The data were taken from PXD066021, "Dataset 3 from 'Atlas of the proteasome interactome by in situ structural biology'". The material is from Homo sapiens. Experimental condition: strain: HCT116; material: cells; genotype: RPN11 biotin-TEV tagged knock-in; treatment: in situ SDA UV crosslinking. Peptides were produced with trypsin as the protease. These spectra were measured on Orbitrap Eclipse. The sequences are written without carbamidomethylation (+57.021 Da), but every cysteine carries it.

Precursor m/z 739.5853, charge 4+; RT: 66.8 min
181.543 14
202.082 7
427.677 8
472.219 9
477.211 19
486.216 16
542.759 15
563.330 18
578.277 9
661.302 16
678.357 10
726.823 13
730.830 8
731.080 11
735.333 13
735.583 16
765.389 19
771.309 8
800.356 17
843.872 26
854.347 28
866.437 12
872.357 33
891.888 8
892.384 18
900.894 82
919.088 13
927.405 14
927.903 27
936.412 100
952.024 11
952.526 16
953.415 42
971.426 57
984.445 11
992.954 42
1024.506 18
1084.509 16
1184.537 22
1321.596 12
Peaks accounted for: y4 (563.330); y5 +D (678.357); y6 +S (765.389); y7 +T (866.437); y9 +GT (1024.506); y10 +C (1184.537); y11 +H (1321.596); y11²⁺ (661.302); y12²⁺ +M (726.823); y13²⁺ +F (800.356); y14²⁺ +S (843.872); y15²⁺ +N (900.894); y16²⁺ +A (936.412); y17²⁺ +I (992.954); b7 (771.309); b8 +T (872.357); b9 +V (971.426); b9²⁺ (486.216); b10 +I (1084.509); b10²⁺ (542.759); b11²⁺ +A (578.277); y15-H2O²⁺ (891.888); y15-NH3²⁺ (892.384); y16-H2O²⁺ (927.405); y16-NH3²⁺ (927.903); y17-NH3²⁺ (984.445); b8-H2O (854.347); b8-H2O²⁺ (427.677); b9-H2O (953.415); b9-H2O²⁺ (477.211); parent-NH3⁴⁺ (735.333); NS internal (202.082); parent-NH3⁴⁺ isotope (735.583)
Ranking:
* N[Deamidated]SVCHTATVIANSFMHCGTTSDQFLR: 50%
* another sequence or form: 50%
Measured neutral mass: 2954.312 Da